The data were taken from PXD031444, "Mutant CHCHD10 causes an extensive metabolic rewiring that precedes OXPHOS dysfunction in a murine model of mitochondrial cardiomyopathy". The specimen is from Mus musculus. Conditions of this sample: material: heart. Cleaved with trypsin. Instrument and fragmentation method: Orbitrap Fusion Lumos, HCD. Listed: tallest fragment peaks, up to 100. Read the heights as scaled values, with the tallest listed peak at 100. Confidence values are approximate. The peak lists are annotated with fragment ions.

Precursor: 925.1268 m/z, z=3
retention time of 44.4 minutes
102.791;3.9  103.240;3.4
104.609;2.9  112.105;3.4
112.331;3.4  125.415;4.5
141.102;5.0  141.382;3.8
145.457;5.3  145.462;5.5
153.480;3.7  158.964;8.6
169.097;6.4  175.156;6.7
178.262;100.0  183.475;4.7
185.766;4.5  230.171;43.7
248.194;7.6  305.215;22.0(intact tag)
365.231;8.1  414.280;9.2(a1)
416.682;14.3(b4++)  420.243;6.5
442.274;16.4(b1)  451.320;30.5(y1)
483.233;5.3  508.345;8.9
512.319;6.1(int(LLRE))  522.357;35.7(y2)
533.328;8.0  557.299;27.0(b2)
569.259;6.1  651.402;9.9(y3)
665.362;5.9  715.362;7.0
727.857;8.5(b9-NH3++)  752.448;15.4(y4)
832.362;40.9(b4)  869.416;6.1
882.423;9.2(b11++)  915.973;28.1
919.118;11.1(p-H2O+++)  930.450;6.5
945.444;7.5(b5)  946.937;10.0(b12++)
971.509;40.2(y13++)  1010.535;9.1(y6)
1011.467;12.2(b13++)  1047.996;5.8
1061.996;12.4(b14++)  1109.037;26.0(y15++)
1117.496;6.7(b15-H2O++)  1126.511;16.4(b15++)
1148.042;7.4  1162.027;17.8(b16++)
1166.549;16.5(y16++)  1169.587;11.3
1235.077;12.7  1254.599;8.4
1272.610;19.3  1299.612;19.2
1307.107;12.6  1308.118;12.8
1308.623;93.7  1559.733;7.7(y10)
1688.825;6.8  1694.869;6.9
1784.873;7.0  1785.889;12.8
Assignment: [TMTpro]-HDC[Carbamidomethyl]DLLREQYEEETEAK[TMTpro]
ID confidence: secure, 99%
Other contenders: nothing close
Modified residues: a TMTpro tag on the N-terminus, carbamidomethylation on C3 and a TMTpro tag on K17
Chemical formula: C105[13C]14H187N27[15N]4O42S
Theoretical neutral mass: 2772.3522 Da
Precursor mass error: +2.3 ppm
Explained intensity: 44%
Bonds covered: 11 of 16
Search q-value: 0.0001
Taxon: Mus musculus
Measured neutral mass: 2772.359 Da